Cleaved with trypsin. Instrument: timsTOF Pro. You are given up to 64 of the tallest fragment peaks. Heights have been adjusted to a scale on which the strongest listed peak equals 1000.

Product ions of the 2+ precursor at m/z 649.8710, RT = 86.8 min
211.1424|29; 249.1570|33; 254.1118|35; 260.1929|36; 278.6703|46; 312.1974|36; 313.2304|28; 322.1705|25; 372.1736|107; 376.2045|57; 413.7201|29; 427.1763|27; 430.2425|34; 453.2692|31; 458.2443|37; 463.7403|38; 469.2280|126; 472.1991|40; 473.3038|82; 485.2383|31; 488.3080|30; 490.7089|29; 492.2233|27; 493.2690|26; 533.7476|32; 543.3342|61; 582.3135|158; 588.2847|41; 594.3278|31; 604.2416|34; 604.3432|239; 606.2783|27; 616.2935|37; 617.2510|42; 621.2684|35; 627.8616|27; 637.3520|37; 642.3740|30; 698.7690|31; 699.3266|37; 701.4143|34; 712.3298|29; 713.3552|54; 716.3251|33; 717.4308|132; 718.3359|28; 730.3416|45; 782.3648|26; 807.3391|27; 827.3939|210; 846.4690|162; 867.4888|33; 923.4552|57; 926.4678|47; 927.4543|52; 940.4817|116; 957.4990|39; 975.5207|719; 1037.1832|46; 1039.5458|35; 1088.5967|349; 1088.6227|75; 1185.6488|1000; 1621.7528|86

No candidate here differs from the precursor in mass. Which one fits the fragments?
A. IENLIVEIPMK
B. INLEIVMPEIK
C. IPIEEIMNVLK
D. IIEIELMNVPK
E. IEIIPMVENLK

C, i.e. IPIEEIMNVLK. Count the b and y ions that match: 1 for A, 3 for B, 13 for C, 2 for D and 3 for E.

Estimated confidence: 0.99
Peak annotations: {"1185.65": "y10", "975.52": "y8", "1088.60": "y9", "604.34": "y5", "846.47": "y7", "582.31": "b5", "717.43": "y6", "469.23": "internal PIEE", "940.48": "b8", "372.17": "internal IEE", "473.30": "y4", "923.46": "b8-NH3", "713.36": "internal PIEEIM", "957.50": "y8-H2O", "458.24": "internal IMNV", "260.19": "y2", "1039.55": "b9", "453.27": "b4", "211.14": "b2"}